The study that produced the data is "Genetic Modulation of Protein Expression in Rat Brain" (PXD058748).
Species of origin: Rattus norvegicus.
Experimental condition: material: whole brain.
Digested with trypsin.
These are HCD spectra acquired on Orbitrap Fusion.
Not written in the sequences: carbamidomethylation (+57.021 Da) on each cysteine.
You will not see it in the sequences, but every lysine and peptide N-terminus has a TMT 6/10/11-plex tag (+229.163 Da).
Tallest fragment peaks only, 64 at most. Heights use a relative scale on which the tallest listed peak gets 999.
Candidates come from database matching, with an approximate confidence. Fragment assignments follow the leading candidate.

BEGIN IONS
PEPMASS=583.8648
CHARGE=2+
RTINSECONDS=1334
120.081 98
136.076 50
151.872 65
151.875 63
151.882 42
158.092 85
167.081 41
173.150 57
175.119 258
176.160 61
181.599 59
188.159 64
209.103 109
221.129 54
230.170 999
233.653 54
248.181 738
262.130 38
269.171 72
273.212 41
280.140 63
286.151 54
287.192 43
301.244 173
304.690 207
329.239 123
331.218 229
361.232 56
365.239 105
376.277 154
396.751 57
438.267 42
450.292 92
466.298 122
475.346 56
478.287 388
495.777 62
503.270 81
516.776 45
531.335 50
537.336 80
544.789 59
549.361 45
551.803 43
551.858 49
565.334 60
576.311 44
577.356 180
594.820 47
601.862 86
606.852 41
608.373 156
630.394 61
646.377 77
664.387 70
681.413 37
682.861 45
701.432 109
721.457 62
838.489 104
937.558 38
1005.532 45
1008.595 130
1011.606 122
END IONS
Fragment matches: {"y1-NH3": 158.092, "y1": 175.119, "tag ion": 230.170, "int HAA": 280.140, "a1": 301.244, "b4^2+": 304.690, "b1": 329.239, "b5^2+": 361.232, "b6^2+": 396.751, "b2": 466.298, "b3": 537.336, "b4": 608.373, "y6": 630.394, "y7": 701.432, "b5": 721.457, "y8": 838.489}
Call: VHAALASLR
ID confidence: 99%
Mods: only the fixed ones
Chemical formula: C49[13C]4H92N15[15N]O13
Theoretical neutral mass: 1165.7134 Da
Mass error: +1.4 ppm
Share of listed intensity explained: 39%
Cleavages seen: 7 of 8
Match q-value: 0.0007
Source protein: Tetratricopeptide repeat protein 39C (Ttc39c, Q0VGK2)
Residues: 509-517
Species: Rattus norvegicus
Measured neutral mass: 1165.715 Da
Residues the ladder does not order: S7-L8